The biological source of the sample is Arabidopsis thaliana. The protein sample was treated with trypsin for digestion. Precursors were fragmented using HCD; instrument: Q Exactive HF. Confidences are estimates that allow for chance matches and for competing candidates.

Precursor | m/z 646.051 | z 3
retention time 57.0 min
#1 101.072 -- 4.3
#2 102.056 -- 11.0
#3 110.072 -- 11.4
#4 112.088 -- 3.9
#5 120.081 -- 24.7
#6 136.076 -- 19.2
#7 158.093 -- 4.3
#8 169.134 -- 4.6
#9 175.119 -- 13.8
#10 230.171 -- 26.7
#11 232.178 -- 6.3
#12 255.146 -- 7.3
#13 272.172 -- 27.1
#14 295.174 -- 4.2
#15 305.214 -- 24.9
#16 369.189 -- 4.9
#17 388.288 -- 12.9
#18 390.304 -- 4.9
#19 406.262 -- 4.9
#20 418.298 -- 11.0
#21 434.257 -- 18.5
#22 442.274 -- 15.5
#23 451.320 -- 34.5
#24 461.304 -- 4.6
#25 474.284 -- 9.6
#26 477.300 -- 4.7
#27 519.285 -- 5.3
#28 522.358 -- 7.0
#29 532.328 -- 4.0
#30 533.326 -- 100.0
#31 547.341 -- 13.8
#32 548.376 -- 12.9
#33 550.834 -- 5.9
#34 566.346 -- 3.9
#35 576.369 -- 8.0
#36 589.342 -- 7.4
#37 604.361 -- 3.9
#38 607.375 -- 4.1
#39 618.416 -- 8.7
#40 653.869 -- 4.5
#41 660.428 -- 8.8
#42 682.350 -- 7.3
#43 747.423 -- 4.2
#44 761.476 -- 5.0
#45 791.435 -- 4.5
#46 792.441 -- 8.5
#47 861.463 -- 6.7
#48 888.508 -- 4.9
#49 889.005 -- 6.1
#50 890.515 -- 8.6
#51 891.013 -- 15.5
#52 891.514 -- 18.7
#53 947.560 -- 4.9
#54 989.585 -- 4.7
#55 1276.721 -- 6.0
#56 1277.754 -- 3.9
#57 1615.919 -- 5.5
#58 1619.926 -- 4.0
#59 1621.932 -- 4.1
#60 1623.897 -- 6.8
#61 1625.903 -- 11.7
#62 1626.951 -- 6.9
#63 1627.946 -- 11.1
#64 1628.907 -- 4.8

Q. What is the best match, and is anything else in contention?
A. [TMTpro]-ELLTLDEK[TMTpro]NPR
Est. probability: 0.99
Next best: none close

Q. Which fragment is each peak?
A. 175.119 = y1 +R, 272.172 = y2 +P, 947.560 = y5 +EK[TMTpro]N, 474.284 = y5++, 1276.721 = y8 +TLD, 434.257 = b1 +[TMTpro]-E, 547.341 = b2 +L, 660.428 = b3 +L, 761.476 = b4 +T, 989.585 = b6 +LD, 158.093 = y1-NH3, 255.146 = y2-NH3, 369.189 = y3-NH3, 406.262 = a1, 102.056 = imm E, 112.088 = imm R-NH3, 305.214 = tag ion

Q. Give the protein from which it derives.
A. Small ribosomal subunit protein uS4y (RPS9C, Q9FLF0), residues 60 to 70; the same sequence is also encoded elsewhere (other genes: 1).

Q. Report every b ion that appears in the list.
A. b1, b2, b3, b4 and b6.

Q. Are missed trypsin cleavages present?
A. Cleavage did not occur after K8; the total is 1.